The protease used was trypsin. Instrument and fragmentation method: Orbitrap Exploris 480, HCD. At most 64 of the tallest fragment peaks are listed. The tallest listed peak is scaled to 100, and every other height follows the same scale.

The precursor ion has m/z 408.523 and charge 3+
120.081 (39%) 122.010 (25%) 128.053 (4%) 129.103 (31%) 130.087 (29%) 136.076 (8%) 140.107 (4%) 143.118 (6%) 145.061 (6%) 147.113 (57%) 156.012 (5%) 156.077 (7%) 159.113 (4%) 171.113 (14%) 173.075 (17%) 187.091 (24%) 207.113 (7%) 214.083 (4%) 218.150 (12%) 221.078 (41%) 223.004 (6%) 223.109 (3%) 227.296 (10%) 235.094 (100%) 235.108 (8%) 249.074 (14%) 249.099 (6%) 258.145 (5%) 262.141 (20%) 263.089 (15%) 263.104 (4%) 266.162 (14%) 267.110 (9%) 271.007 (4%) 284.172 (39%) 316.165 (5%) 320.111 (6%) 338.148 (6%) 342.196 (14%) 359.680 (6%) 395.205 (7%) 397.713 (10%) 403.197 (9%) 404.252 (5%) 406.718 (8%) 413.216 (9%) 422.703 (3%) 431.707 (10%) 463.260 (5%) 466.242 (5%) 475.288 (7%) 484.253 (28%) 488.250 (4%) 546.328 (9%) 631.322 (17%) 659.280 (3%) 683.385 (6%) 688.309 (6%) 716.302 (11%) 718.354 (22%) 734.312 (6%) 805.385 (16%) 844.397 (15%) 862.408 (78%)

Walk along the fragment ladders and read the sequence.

Precursor neutral mass is 1222.547 Da (m/z 408.523, charge state 3+).

y ladder, starting at 19.018 for water plus a proton, read from the C-terminus:
y1 147.113: +128.095 = K
y2 284.172: +137.059 = H
y3 413.216: +129.044 = E
y4 484.253: +71.037 = A
y5 631.322: +147.069 = F
y6 718.354: +87.032 = S
y7 805.385: +87.031 = S
y8 862.408: +57.023 = G
MH+ minus the last y ion: 361.15 = an unassigned stretch

So far the sequence reads {361.15}GSSFAEHK, with masses in place of the unread parts.

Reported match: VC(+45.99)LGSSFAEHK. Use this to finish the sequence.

- VC(+45.99)L: calculated 361.149, observed 361.15
The peptide's calculated mass is 1222.547 Da.

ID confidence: 0.99
Assigned peaks: y1 147.113, y2 284.172, y3 413.216, y3(2+) 207.113, y4 484.253, y5 631.322, y5(2+) 316.165, y6 718.354, y6(2+) 359.680, y7 805.385, y7(2+) 403.197, y8 862.408, y8(2+) 431.707, y9(2+) 488.250, b2 249.074, y1-H2O 129.103, y1-NH3 130.087, y2-H2O 266.162, y3-H2O 395.205, y4-H2O 466.242, y8-H2O 844.397, y8-H2O(2+) 422.703, a2 221.078, internal-LG-CO 143.118, internal-GS 145.061, internal-LG 171.113, internal-C(+45.99)L-CO 235.094, internal-SF 235.108, internal-EH-H2O 249.099, internal-LGS 258.145, internal-C(+45.99)L 263.089, internal-EH 267.110, internal-C(+45.99)LG 320.111, internal-AEH 338.148, immonium F 120.081